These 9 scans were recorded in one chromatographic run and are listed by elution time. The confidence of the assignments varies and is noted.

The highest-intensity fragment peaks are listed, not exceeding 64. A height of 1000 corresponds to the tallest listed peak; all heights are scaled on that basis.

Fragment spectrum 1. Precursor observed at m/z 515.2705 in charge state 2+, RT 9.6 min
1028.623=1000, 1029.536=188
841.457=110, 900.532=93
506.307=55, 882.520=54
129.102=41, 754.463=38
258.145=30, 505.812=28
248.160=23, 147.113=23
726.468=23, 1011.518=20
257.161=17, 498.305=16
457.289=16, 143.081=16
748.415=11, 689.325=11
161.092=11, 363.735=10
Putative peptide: STSQQHLTK
Conf.: 0.90
From protein: Dual specificity protein phosphatase 16 (DUSP16, Q9BY84)
Position in protein: 522-530
Order not shown by the fragments: S1-T2, S3-Q5, H6-L7
Peak identities: y1-H2O = 129.102, y1 = 147.113, a2 = 161.092, y2 = 248.160, y4 = 498.305, y7 = 841.457, p = 1029.536

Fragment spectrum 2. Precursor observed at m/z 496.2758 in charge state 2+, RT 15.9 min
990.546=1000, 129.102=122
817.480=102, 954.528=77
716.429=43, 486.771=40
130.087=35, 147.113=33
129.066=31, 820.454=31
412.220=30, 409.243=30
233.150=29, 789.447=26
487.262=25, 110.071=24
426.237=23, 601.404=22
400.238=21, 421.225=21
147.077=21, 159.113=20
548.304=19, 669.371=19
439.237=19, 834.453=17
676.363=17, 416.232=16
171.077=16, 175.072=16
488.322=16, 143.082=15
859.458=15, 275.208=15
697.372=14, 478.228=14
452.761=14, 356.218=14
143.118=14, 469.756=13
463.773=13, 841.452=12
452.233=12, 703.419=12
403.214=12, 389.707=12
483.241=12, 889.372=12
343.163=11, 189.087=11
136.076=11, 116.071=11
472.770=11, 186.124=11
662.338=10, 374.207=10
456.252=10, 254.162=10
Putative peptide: SSTDINVKK
Conf.: 0.99
From protein: Hepatocyte nuclear factor 4-gamma (HNF4G, Q14541)
Position in protein: 124-132
Order not shown by the fragments: N6-V7
Peak identities: y1-H2O = 129.102, y1-NH3 = 130.087, a2 = 147.077, y1 = 147.113, b2 = 175.072, y2 = 275.208, y7-H2O++ = 400.238, y7++ = 409.243, y8++ = 452.761, y4 = 488.322, y5 = 601.404, y6 = 716.429, y7 = 817.480

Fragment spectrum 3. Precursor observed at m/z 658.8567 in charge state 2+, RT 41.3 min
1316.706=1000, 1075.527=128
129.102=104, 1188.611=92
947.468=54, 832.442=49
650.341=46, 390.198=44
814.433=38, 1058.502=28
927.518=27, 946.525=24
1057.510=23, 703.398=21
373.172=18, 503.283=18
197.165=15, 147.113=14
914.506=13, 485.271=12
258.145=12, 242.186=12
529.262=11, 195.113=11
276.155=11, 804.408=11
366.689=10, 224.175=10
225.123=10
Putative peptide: KIQDESLINEK
Conf.: 0.99
From protein: Serine/threonine-protein phosphatase 6 regulatory ankyrin repeat subunit B (ANKRD44, Q8N8A2)
Position in protein: 928-938
Order not shown by the fragments: S6-L7
Peak identities: y1-H2O = 129.102, y1 = 147.113, b2-H2O = 224.175, b2 = 242.186, y2-H2O = 258.145, y2 = 276.155, y3-NH3 = 373.172, y3 = 390.198, b4 = 485.271, y4 = 503.283, y9-H2O++ = 529.262, p-NH3++ = 650.341, y6 = 703.398, b7 = 814.433, y7 = 832.442, b8 = 927.518, y8 = 947.468, y9-H2O = 1057.510, y9-NH3 = 1058.502, y9 = 1075.527, y10 = 1188.611, p = 1316.706

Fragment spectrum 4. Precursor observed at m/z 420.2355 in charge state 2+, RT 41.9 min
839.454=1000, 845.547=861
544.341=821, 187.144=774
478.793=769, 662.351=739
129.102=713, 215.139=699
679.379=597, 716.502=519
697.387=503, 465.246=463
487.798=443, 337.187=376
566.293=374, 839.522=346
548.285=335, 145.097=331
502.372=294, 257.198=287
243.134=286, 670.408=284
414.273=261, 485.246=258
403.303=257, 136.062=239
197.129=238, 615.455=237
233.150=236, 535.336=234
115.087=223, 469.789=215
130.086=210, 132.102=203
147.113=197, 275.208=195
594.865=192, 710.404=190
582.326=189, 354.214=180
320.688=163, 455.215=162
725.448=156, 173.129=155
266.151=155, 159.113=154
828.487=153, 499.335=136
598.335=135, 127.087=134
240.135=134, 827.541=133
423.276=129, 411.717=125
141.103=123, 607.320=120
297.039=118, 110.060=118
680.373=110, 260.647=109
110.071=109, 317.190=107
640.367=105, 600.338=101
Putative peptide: PPAAQTLAA
Conf.: 0.75
Peak identities: b3 = 266.151, b4 = 337.187, b5 = 465.246, b6-H2O = 548.285, b6 = 566.293, b7-NH3 = 662.351, b7 = 679.379
Another precursor seems to contribute: ATLEETLVKKK/3 at m/z 420.59, with y1 = 147.113, y2 = 275.208, y3 = 403.303, y4 = 502.372, y5 = 615.455, y6 = 716.502, y7 = 845.547

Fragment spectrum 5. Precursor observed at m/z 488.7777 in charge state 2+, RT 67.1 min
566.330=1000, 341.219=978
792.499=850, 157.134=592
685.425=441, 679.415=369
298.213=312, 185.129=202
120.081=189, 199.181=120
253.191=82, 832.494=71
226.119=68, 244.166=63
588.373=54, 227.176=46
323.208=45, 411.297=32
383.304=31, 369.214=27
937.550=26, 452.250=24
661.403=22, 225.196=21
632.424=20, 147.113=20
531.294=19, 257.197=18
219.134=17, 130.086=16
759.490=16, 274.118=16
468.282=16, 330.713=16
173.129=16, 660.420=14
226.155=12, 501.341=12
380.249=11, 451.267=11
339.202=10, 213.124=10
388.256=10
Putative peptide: GSFPSLAVAK
Conf.: 0.90
From protein: Transmembrane protease serine 4 (TMPRSS4, Q9NRS4)
Position in protein: 266-275
Order not shown by the fragments: G1-S2, A7-A9
Peak identities: F immonium = 120.081, y1-NH3 = 130.086, y1 = 147.113, b3-H2O = 274.118, y4 = 388.256, y5 = 501.341, y6 = 588.373, y7 = 685.425, y8 = 832.494

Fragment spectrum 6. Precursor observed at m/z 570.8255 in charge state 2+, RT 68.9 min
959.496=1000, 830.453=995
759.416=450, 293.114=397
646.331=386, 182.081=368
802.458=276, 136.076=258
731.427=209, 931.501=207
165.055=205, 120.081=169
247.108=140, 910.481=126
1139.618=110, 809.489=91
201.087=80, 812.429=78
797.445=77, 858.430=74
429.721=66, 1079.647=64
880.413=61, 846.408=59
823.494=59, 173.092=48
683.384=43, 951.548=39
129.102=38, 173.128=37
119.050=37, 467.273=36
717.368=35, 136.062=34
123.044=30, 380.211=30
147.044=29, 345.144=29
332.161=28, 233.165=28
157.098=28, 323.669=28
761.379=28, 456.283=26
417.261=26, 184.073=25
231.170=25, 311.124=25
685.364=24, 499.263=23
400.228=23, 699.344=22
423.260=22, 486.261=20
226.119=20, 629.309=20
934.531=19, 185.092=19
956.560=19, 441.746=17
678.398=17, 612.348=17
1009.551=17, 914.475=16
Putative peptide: SPFPKQPQVL
Conf.: 0.90
From protein: Apolipoprotein B receptor (APOBR, Q0VD83)
Position in protein: 422-431
Order not shown by the fragments: S1-P2, P4-Q6, P7-Q8
Peak identities: F immonium = 120.081, a2 = 157.098, b2 = 185.092, y2 = 231.170, b3 = 332.161, y4 = 456.283, b6 = 685.364, y7 = 809.489, b8 = 910.481, y8 = 956.560, b9 = 1009.551

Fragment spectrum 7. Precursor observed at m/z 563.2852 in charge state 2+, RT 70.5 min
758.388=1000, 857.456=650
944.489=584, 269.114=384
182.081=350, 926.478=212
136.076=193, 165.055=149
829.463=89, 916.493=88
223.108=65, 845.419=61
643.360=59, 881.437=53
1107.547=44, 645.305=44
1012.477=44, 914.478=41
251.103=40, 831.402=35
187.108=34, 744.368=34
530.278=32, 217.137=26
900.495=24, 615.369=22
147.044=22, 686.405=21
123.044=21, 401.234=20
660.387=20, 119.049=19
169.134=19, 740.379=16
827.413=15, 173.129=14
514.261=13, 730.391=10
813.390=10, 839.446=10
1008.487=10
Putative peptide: IMRELDVSY
Conf.: 0.99
From protein: Dolichyl-diphosphooligosaccharide--protein glycosyltransferase subunit STT3A (STT3A, P46977)
Position in protein: 569-577
Order not shown by the fragments: none
Peak identities: Y immonium = 136.076, y1 = 182.081, int. VS = 187.108, a2 = 217.137, y2-H2O = 251.103, y2 = 269.114, b3 = 401.234, int. RELD = 514.261, b4 = 530.278, a5 = 615.369, b5 = 643.360, a6 = 730.391, b6-H2O = 740.379, b6 = 758.388, a7 = 829.463, b7-H2O = 839.446, b7 = 857.456, y7 = 881.437, a8 = 916.493, b8-H2O = 926.478, b8 = 944.489, y8 = 1012.477

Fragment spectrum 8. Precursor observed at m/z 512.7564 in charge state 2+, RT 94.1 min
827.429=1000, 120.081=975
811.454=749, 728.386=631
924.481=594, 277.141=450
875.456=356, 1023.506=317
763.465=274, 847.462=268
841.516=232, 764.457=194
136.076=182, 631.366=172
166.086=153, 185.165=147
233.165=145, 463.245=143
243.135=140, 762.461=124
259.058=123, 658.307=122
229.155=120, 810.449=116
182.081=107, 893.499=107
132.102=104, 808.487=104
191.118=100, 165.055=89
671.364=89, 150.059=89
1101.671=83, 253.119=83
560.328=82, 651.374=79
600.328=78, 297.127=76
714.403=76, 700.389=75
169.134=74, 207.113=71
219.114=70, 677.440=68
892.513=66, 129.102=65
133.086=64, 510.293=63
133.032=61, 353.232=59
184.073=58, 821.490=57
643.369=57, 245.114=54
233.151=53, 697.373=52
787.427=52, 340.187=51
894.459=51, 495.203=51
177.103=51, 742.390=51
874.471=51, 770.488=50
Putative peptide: RSVAWAGFM
Conf.: 0.95
From protein: Chitotriosidase-1 (CHIT1, Q13231)
Position in protein: 3-11
Order not shown by the fragments: R1-W5
Peak identities: F immonium = 120.081, y1 = 150.059, y2 = 297.127, b5 = 600.328, a6 = 643.369, b6 = 671.364, a7 = 700.389, b7 = 728.386, a8 = 847.462, b8 = 875.456

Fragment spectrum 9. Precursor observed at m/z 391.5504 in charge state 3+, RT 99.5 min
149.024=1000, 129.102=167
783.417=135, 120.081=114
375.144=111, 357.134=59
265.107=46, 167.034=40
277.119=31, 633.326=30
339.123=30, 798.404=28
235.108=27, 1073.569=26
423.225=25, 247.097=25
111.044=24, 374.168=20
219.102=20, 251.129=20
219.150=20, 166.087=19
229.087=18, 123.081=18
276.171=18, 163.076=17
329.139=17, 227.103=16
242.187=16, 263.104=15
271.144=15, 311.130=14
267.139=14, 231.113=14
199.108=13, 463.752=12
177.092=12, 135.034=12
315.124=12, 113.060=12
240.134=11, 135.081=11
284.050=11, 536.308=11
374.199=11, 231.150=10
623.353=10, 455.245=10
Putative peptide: VFKDFLKEF
Conf.: 0.90
From protein: Tyrosine-protein kinase JAK1 (JAK1, P23458)
Position in protein: 243-251
Order not shown by the fragments: D4-F5, K7-E8
Peak identities: F immonium = 120.081, y1 = 166.087, a2 = 219.150, y2-H2O = 277.119, y3 = 423.225, y7-NH3++ = 455.245, y7++ = 463.752, y4 = 536.308, y6 = 798.404, y8 = 1073.569

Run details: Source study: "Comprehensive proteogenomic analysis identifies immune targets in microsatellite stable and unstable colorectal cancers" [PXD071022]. This one is from Homo sapiens. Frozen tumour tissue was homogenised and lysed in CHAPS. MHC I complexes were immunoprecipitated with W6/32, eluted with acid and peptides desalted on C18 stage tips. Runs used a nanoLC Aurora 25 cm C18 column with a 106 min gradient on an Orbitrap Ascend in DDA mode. Recorded for this sample: material: primary tumor tissue (colon); clinical group: colorectal adenocarcinoma; extract: HLA class I peptides (W6/32 immunoprecipitation). Digestion: none; peptides measured without protease treatment. Instrument of acquisition: Orbitrap Ascend.